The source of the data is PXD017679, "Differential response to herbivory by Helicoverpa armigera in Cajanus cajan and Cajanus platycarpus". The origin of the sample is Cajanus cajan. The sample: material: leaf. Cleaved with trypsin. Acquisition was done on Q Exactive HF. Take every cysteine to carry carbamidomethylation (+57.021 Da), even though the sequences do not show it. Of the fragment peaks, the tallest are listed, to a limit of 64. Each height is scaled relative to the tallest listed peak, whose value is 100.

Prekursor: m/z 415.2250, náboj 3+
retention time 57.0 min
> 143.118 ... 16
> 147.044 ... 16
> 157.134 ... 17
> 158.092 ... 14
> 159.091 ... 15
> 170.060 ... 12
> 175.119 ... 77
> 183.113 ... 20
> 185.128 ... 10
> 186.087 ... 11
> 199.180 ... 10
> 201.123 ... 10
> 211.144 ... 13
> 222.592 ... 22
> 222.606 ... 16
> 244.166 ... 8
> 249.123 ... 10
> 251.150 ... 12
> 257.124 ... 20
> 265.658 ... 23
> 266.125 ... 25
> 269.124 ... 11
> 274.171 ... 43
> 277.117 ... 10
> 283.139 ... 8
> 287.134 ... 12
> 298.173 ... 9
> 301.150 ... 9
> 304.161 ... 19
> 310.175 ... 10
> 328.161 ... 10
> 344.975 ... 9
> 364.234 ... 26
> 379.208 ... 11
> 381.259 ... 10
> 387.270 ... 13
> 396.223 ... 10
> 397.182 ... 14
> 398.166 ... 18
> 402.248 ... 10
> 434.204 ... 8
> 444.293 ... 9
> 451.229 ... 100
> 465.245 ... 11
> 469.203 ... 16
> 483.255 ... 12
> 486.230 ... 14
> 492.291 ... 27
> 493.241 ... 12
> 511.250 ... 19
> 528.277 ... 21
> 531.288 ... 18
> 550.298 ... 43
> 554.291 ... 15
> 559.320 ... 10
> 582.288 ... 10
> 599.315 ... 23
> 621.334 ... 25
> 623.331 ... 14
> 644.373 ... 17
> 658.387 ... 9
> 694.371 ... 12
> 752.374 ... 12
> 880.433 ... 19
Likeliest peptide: LIHQMAVFER
Conf.: 99%
Could also be: none
Monoisotopic mass: 1242.6543 Da
Error: -0.9 ppm
Explained intensity: 39%
Cleavages seen: 7 of 9
Protein match: Tyramine N-feruloyltransferase 4/11 (KK1_024547, A0A151SFP1)
Residues: 48-57
Neutral mass: 1242.653 Da
Residues whose order the peaks leave open: L1-H3
Assignments: {"y1": 175.12, "y2": 304.16, "y3": 451.23, "y4": 550.30, "y5": 621.33, "y6": 752.37, "y7": 880.43, "b3": 364.23, "b4": 492.29, "b5": 623.33, "b6": 694.37, "y1-NH3": 158.09, "y2-NH3": 287.13, "y3-NH3": 434.20, "a2": 199.18, "int IHQ": 379.21}